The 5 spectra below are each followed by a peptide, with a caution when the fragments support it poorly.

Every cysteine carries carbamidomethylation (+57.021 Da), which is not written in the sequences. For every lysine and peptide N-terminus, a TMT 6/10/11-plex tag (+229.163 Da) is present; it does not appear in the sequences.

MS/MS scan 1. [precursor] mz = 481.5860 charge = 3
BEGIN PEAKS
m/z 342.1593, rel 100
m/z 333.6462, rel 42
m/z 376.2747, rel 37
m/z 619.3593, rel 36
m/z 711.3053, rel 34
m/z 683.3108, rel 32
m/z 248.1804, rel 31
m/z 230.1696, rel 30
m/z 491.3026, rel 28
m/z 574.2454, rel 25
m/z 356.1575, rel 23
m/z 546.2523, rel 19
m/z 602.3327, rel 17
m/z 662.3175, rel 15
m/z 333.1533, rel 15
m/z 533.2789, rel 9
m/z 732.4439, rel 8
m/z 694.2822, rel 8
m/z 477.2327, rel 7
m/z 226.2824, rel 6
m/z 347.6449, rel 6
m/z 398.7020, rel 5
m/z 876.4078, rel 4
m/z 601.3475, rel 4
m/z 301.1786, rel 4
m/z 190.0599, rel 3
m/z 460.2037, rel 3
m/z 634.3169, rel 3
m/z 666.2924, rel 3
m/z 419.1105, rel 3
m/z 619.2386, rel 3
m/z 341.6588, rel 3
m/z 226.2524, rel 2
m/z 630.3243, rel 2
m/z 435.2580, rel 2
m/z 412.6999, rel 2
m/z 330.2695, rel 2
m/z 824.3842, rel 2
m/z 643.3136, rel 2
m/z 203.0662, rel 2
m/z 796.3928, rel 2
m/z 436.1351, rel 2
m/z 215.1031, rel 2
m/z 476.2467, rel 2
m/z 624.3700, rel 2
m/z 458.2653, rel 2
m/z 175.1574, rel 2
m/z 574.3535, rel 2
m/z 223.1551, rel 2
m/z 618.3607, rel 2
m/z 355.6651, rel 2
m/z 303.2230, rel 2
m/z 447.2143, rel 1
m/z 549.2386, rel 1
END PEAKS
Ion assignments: y1 +K (376.2747), y2 +D (491.3026), y3 +Q (619.3593), y4 +L (732.4439), y5(2+) +H (435.2580), b2 +CS (477.2327), b3 +N[Ammonia-loss] (574.2454), b4 +H (711.3053), b4(2+) (356.1575), b5 +L (824.3842), b5(2+) (412.6999), y3-H2O (601.3475), y3-NH3 (602.3327), y3-H2O(2+) (301.1786), b4-NH3 (694.2822), b4-NH3(2+) (347.6449), a3 (546.2523), a4 (683.3108), a5 (796.3928), intact tag (230.1696)
Hits:
1. CSN[Ammonia-loss]HLQDK (75%)

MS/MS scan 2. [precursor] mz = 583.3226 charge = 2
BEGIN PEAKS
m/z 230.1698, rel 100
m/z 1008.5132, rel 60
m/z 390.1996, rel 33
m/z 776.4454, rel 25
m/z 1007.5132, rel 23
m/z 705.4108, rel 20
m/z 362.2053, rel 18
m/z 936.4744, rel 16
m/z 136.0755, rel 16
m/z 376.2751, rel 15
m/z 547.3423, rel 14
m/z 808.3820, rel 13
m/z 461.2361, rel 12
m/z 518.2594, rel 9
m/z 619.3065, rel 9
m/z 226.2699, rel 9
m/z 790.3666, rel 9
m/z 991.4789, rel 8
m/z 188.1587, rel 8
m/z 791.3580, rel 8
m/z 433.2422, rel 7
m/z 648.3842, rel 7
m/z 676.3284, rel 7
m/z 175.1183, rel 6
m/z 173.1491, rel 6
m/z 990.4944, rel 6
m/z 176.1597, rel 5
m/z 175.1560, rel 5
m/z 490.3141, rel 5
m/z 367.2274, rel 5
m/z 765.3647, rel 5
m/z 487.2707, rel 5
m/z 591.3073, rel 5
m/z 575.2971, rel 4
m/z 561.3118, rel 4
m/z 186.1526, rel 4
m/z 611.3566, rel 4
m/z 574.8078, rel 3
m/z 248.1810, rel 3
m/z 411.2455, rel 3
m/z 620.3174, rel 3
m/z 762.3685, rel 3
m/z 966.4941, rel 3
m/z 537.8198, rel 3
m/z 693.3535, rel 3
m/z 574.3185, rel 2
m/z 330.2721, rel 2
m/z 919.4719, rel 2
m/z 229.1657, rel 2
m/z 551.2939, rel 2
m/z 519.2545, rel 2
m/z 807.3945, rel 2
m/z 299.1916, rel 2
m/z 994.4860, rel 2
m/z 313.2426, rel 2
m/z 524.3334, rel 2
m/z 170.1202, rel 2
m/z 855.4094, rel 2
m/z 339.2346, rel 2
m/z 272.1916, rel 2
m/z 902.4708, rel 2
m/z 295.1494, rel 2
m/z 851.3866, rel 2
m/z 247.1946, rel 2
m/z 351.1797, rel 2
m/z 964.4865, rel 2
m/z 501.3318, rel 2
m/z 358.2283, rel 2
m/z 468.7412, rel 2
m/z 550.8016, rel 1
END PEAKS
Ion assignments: y1 +K (376.2751), y2 +N (490.3141), y3 +G (547.3423), y4 +T (648.3842), y5 +G (705.4108), y6 +A (776.4454), b1 +C (390.1996), b2 +A (461.2361), b3 +G (518.2594), b4 +T (619.3065), b5 +G (676.3284), b6 +N (790.3666), a1 (362.2053), a2 (433.2422), a4 (591.3073), parent-H2O(2+) (574.3185), parent-NH3(2+) (574.8078), intact tag (230.1698)
Hits:
1. CAGTGNK (99%)

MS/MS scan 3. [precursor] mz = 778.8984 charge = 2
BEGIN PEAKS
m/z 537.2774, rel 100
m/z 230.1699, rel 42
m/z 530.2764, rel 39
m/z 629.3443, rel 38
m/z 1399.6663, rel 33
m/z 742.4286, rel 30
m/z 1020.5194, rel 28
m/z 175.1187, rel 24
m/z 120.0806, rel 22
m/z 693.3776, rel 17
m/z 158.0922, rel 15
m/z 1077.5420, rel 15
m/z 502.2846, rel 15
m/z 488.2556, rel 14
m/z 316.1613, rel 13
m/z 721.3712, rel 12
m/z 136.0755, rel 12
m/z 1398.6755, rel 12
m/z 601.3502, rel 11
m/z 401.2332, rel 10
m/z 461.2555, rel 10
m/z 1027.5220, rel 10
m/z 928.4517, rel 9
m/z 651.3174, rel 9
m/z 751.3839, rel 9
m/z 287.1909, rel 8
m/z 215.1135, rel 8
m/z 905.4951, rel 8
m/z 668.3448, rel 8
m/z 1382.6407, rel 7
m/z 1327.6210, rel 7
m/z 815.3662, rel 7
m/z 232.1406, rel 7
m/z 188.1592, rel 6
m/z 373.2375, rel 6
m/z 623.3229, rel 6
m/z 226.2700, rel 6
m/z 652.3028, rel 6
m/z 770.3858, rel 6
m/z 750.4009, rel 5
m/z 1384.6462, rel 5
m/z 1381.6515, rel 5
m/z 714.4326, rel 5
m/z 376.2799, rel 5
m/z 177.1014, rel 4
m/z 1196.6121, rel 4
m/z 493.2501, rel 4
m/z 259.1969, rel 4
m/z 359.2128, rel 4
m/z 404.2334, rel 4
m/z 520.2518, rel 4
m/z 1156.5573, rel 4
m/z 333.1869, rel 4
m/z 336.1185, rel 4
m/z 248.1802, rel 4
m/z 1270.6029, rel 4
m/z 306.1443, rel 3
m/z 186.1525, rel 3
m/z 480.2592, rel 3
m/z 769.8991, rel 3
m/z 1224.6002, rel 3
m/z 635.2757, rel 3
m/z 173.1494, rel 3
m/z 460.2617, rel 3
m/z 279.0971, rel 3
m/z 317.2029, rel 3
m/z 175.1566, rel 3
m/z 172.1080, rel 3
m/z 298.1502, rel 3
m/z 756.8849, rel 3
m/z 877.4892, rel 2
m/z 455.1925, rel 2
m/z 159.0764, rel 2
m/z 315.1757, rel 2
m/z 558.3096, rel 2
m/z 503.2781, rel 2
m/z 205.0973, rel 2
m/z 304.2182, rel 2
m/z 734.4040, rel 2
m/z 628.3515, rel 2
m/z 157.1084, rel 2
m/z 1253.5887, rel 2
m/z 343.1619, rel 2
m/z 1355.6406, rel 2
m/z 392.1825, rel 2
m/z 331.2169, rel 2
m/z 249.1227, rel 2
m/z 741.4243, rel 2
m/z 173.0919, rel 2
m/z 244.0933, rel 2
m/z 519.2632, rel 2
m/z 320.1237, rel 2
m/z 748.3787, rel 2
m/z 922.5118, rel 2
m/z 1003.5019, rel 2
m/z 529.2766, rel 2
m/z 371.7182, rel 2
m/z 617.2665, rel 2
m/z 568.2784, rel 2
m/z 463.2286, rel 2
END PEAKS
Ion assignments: y1 +R (175.1187), y2 +G (232.1406), y3 +T (333.1869), y4 +F (480.2592), y5 +G (537.2774), y6 +N[Deamidated] (652.3028), y7 +Y (815.3662), y8 +L (928.4517), y9 +V (1027.5220), y10 +E (1156.5573), y11 +N (1270.6029), b1 +G (287.1909), b2 +N (401.2332), b3 +E (530.2764), b4 +V (629.3443), b5 +L (742.4286), b6 +Y (905.4951), b7 +N[Deamidated] (1020.5194), b8 +G (1077.5420), b9 +F (1224.6002), y1-H2O (157.1084), y1-NH3 (158.0922), y2-NH3 (215.1135), y3-H2O (315.1757), y3-NH3 (316.1613), y4-NH3 (463.2286), y5-H2O (519.2632), y5-NH3 (520.2518), y6-NH3 (635.2757), y11-NH3 (1253.5887), a1 (259.1969), a2 (373.2375), a3 (502.2846), a4 (601.3502), a5 (714.4326), a9 (1196.6121), parent-H2O(2+) (769.8991), parent-NH3(2+) (770.3858), internal TG (159.0764), internal GF-CO (177.1014), internal GF (205.0973), internal NE (244.0933), internal FT (249.1227), internal YN[Deamidated] (279.0971), internal GFT (306.1443), internal N[Deamidated]GF (320.1237), internal YN[Deamidated]G (336.1185), internal NEV (343.1619), internal LYN[Deamidated] (392.1825), Imm-F (120.0806), Imm-Y (136.0755), intact tag (230.1699)
Hits:
1. GNEVLYN[Deamidated]GFTGR (99%)

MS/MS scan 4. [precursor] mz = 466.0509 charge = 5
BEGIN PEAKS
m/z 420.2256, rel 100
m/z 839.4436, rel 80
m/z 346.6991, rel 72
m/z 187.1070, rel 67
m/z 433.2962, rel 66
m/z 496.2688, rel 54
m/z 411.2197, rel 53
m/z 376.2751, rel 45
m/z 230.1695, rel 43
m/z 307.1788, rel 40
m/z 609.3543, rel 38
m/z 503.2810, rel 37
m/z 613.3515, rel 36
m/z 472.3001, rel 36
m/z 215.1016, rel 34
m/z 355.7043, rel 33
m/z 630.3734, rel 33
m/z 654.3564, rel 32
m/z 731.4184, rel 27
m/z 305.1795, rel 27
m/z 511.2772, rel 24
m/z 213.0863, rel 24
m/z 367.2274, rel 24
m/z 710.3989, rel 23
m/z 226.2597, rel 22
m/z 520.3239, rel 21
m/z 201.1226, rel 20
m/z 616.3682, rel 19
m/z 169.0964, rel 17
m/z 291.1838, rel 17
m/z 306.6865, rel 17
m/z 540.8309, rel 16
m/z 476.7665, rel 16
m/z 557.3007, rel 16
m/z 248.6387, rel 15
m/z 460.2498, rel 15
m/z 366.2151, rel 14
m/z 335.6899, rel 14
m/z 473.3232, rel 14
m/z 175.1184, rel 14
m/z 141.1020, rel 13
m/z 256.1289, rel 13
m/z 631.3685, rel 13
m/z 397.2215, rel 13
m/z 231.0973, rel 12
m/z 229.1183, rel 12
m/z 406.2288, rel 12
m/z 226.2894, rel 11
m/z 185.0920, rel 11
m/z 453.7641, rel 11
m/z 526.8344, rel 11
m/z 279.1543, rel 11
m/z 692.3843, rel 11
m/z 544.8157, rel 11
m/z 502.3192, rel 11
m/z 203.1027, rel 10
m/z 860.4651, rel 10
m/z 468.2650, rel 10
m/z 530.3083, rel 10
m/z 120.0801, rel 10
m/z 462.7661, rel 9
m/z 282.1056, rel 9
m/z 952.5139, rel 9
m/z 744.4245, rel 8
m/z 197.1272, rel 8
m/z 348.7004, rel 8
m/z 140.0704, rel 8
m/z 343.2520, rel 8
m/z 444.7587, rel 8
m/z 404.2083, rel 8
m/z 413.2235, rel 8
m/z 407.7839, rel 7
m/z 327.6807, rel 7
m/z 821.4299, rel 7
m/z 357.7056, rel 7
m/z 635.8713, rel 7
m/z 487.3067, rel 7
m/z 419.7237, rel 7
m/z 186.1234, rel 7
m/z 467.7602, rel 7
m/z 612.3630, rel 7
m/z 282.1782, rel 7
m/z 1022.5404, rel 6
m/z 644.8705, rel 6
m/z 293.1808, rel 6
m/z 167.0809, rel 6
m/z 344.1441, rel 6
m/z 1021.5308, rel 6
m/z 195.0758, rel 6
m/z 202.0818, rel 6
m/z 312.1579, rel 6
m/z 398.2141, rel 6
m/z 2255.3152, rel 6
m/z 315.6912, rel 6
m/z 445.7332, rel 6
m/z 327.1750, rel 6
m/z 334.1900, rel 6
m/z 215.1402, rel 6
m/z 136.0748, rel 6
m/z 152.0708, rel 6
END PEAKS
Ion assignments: y1 +K (376.2751), y2 +G (433.2962), y3 +S[Dehydrated] (502.3192), y4 +Q (630.3734), y4(2+) (315.6912), y5 +T (731.4184), y5(2+) (366.2151), y6 +E (860.4651), b1 +H (367.2274), b2 +E (496.2688), b2(2+) (248.6387), b3 +L (609.3543), b3(2+) (305.1795), b4 +T (710.3989), b4(2+) (355.7043), b5 +E (839.4436), b5(2+) (420.2256), b6(2+) +I (476.7665), y4-H2O (612.3630), y4-NH3 (613.3515), y4-H2O(2+) (306.6865), y4-NH3(2+) (307.1788), y5-NH3(2+) (357.7056), b4-H2O (692.3843), b4-H2O(2+) (346.6991), b5-H2O (821.4299), b5-H2O(2+) (411.2197), b6-H2O(2+) (467.7602), b7-H2O(2+) (511.2772), internal VD-CO (187.1070), internal LT-H2O (197.1272), internal IS (201.1226), internal SN (202.0818), internal TE-CO (203.1027), internal TE-H2O (213.0863), internal VD (215.1016), internal LT (215.1402), internal VE (229.1183), internal TE (231.0973), internal DVE (344.1441), intact tag (230.1695)
Hits:
1. HELTEISNVDVETQS[Dehydrated]GK (60%)
2. HELTEISNVDVET[Dehydrated]QSGK (5%)
Same sequence; the site is what is uncertain.

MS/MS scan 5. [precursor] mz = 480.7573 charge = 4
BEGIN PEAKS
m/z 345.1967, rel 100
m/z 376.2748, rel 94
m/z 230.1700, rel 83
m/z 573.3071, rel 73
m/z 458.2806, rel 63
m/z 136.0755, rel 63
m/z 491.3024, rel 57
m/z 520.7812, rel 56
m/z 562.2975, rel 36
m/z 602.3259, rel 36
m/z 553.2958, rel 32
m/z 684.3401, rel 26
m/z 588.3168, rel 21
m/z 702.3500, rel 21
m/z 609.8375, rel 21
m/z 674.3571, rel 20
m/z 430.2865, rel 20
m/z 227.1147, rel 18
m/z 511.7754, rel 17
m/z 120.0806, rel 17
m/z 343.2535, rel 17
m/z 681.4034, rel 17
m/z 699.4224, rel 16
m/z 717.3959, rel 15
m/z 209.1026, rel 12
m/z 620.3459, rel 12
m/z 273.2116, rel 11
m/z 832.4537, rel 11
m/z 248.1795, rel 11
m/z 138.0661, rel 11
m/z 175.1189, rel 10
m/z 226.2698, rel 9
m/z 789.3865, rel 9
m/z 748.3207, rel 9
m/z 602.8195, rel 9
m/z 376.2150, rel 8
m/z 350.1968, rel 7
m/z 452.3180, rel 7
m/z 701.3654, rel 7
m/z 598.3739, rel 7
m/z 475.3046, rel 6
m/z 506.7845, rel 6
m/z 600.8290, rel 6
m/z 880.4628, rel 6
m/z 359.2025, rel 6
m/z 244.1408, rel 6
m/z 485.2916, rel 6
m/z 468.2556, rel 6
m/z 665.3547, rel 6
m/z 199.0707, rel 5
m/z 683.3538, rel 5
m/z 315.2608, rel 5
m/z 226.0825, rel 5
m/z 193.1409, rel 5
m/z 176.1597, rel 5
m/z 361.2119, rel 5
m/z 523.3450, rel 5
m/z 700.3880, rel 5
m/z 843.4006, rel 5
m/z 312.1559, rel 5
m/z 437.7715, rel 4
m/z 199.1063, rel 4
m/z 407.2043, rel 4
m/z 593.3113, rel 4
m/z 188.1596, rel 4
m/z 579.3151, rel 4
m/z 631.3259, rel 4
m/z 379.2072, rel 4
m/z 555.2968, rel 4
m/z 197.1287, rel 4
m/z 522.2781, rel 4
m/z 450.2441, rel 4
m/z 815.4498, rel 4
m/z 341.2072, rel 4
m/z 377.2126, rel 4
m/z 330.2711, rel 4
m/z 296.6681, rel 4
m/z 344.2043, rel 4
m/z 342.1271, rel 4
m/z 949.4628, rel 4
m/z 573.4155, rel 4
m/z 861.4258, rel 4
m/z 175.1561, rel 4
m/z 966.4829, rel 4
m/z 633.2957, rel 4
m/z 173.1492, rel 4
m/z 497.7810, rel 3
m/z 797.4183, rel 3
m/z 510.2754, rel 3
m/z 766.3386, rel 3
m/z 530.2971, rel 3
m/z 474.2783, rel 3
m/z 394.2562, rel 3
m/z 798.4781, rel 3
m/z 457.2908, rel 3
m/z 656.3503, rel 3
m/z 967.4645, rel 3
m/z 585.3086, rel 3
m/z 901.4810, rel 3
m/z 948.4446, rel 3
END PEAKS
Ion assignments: y1 +K (376.2748), y2 +D (491.3024), y3 +E (620.3459), y4 +P (717.3959), y4(2+) (359.2025), y5 +Y (880.4628), y7(2+) +S[Dehydrated]R (553.2958), y8(2+) +L (609.8375), y9(2+) +E (674.3571), b1 +D (345.1967), b2 +L (458.2806), b3 +D (573.3071), b4 +E (702.3500), b7(2+) +LS[Dehydrated]R (520.7812), y2-NH3 (474.2783), y4-H2O(2+) (350.1968), y6-NH3(2+) (510.2754), y8-H2O(2+) (600.8290), y9-H2O(2+) (665.3547), b3-H2O (555.2968), b4-H2O (684.3401), b5-H2O (797.4183), b7-H2O(2+) (511.7754), b8-H2O(2+) (593.3113), a2 (430.2865), internal ELS[Dehydrated] (312.1559), internal PED (342.1271), internal ELS[Dehydrated]R (468.2556), Imm-Y (136.0755), intact tag (230.1700)
Hits:
1. DLDELS[Dehydrated]RYPEDK (85%)

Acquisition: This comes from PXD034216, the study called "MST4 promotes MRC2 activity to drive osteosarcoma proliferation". This one is from Homo sapiens. Cell pellets lysed in SDT buffer, FASP trypsin digestion, TMT 6-plex labelling, high-pH reverse-phase fractionation, nanoLC C18 separation, Orbitrap data-dependent top10 HCD acquisition in positive mode. Sample details: strain: SaOS-2; material: osteosarcoma cells; tmt mix: MST4 overexpression and empty vector control, three replicates each. The proteins were cleaved with trypsin. Acquired on Orbitrap Fusion with HCD.